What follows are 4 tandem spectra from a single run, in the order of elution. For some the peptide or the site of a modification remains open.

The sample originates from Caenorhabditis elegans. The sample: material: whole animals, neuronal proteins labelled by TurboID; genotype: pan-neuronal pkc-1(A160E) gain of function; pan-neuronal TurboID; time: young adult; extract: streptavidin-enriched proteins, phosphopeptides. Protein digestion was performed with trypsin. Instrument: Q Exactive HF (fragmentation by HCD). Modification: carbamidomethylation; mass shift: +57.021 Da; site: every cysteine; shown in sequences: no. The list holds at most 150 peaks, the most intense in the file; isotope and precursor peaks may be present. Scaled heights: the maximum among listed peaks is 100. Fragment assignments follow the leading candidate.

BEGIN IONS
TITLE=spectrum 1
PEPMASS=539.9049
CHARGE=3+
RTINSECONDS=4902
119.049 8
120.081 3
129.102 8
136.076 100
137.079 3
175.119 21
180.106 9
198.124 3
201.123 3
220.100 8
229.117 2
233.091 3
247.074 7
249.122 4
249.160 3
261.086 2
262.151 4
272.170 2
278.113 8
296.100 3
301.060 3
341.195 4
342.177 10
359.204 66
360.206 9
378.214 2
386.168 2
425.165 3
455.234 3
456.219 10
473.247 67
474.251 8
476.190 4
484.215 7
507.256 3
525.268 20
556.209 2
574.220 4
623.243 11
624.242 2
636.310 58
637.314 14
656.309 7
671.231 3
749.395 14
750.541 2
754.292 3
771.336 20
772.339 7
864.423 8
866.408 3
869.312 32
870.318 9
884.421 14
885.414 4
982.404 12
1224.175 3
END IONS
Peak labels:
- 136.076: immonium Y
- 137.079: immonium Y 13C
- 175.119: y1
- 180.106: y3²⁺
- 198.124: b2-H3PO4
- 201.123: int(DL-CO)
- 229.117: int(DL)
- 247.074: int(MD)
- 262.151: y2
- 278.113: int(YN)
- 296.100: b2
- 341.195: y3-H2O
- 342.177: y3-NH3
- 359.204: y3
- 360.206: y3 13C
- 386.168: b7-H3PO4²⁺
- 455.234: y4-H2O
- 456.219: y4-NH3
- 473.247: y4
- 474.251: y4 13C
- 476.190: b4-H2O
- 525.268: b5-H3PO4
- 574.220: int(PTEMD)
- 623.243: b5
- 624.242: b5 13C
- 636.310: y5
- 637.314: y5 13C
- 656.309: b6-H3PO4
- 749.395: y6
- 771.336: b7-H3PO4
- 772.339: b7-H3PO4 13C
- 864.423: y7
- 869.312: b7
- 870.318: b7 13C
- 884.421: b8-H3PO4
- 982.404: b8
Shortlist:
#1 KS(ph)PTEMDLYNPSR (firm)
Chemical formula: C65H105N18O26PS
Bonds covered: 9 of 12
Order not shown by the fragments: K1-S2, P3-E5

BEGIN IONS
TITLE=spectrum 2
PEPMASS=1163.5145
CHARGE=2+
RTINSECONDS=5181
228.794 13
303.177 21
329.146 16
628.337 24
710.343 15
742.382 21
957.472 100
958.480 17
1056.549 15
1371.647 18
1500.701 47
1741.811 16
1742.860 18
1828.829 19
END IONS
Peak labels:
- 303.177: y2
- 329.146: b4-H3PO4
- 628.337: y5
- 742.382: y6
- 957.472: y8
- 958.480: y8 13C
- 1056.549: y9
- 1371.647: y12
- 1500.701: y13
- 1741.811: y16
Shortlist:
#1 STS(ph)AASGAIEDEAVSQNPEVQR (speculative)
#2 ST(ph)SAASGAIEDEAVSQNPEVQR (speculative)
#3 S(ph)TSAASGAIEDEAVSQNPEVQR (speculative)
#4 STSAAS(ph)GAIEDEAVSQNPEVQR (speculative)

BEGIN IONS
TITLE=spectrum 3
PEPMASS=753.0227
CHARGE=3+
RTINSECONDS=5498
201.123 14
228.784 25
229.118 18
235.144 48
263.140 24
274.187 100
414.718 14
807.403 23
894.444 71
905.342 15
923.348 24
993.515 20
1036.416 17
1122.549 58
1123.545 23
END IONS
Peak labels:
- 201.123: int(VE-CO)
- 229.118: int(VE)
- 807.403: y7
- 894.444: y8
- 905.342: b8-H2O
- 923.348: b8
- 993.515: y9
- 1036.416: b9
- 1122.549: y10
- 1123.545: y10 13C
Shortlist:
#1 EKS(ph)PDATNIVEVSSETTIEK (good)
Chemical formula: C91H154N23O41P
Bonds covered: 6 of 19
Order not shown by the fragments: E1-N8, S14-K20

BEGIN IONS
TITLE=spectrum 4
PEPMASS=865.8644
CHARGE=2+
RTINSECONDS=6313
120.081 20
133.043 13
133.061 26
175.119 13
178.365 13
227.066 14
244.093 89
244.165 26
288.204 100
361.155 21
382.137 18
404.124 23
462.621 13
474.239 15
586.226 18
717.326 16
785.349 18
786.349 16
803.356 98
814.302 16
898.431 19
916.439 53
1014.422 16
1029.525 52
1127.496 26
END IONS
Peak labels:
- 133.043: immonium C(cam)
- 175.119: y1
- 227.066: b2-NH3
- 244.093: b2
- 288.204: y2
- 361.155: int(CSL)
- 404.124: b3
- 474.239: int(CSLL)
- 586.226: b5-H2O
- 717.326: b6
- 803.356: y7-H3PO4
- 814.302: y6
- 916.439: y8-H3PO4
- 1014.422: y8
- 1029.525: y9-H3PO4
- 1127.496: y9
Shortlist:
#1 DQCSLLLSS(ph)EDDLR (good)
#2 DQCSLLLS(ph)SEDDLR (speculative)
Chemical formula: C66H112N19O31PS
Bonds covered: 7 of 13
Order not shown by the fragments: D1-Q2, S4-L5, L7-S8, S9-D12